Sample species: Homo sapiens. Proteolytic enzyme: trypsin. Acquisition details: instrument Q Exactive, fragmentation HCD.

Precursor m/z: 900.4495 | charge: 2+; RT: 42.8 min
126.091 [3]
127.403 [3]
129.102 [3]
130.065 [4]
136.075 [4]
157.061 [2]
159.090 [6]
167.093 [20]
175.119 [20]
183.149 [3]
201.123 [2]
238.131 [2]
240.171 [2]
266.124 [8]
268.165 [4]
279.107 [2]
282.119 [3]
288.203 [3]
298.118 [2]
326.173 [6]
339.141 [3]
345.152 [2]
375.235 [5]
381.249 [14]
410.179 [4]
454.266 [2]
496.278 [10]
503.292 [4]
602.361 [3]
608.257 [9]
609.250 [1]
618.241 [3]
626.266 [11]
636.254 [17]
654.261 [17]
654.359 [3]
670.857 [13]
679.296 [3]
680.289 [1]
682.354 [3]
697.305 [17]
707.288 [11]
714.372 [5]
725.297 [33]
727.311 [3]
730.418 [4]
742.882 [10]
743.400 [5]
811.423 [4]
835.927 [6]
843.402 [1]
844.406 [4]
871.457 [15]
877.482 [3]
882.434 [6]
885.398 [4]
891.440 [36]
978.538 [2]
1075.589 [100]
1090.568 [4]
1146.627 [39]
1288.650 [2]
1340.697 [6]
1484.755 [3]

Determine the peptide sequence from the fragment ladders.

Given a precursor m/z of 900.4495 and a charge of 2+, the neutral mass equals 1798.884 Da.

y series (read from the C-terminus; start 19.018, water plus a proton):
y1 175.119: +156.101 = R
y2 288.203: +113.084 = L/I
y3 375.235: +87.032 = S
y4 503.292: +128.057 = Q
y5 602.361: +99.069 = V
y6 730.418: +128.057 = Q
y7 877.482: +147.064 = F
y8 978.538: +101.056 = T
y9 1075.589: +97.051 = P
y10 1146.627: +71.038 = A
y11 1340.697: +194.070 = H(+57.02)
y13 1484.755: +144.058 = a gap that fits G + S (order open)
From the last y ion up to MH+: 315.14 = a gap that fits E + W (order open)

Here is the b series, read from the N-terminus and starting from a proton (1.007):
b(n) 654.261: +653.254 = a gap that this step does not resolve
b(n) 725.297: +71.036 = A

Result: <315.14><144.058>H[Carbamidomethyl]APTFQVQSLR, incomplete where a mass is shown. I and L are not distinguished.

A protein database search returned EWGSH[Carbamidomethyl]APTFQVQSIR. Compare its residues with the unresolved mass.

EW accounts for the 315.14 gap (calc. 315.122).
GS accounts for the 144.058 gap (calc. 144.053).
The whole peptide comes to 1798.875 Da, against 1798.884 measured.

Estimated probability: 90%
Ion assignments:
| m/z | ion |
|---|---|
| 175.12 | y1 |
| 288.20 | y2 |
| 375.24 | y3 |
| 503.29 | y4 |
| 602.36 | y5 |
| 730.42 | y6 |
| 877.48 | y7 |
| 978.54 | y8 |
| 1075.59 | y9 |
| 1146.63 | y10 |
| 1340.70 | y11 |
| 670.86 | y11++ |
| 714.37 | y12++ |
| 1484.76 | y13 |
| 742.88 | y13++ |
| 835.93 | y14++ |
| 654.26 | b5 |
| 725.30 | b6 |
| 298.12 | b2-H2O |
| 636.25 | b5-H2O |
| 707.29 | b6-H2O |
| 345.15 | a3 |
| 626.27 | a5 |
| 697.31 | a6 |
| 891.44 | precursor-H2O++ |
| 201.12 | internal SI |
| 238.13 | internal H[Carbamidomethyl]A-CO |
| 266.12 | internal H[Carbamidomethyl]A |
| 282.12 | internal SH[Carbamidomethyl] |
| 339.14 | internal GSH[Carbamidomethyl] |
| 410.18 | internal GSH[Carbamidomethyl]A |
| 159.09 | W immonium |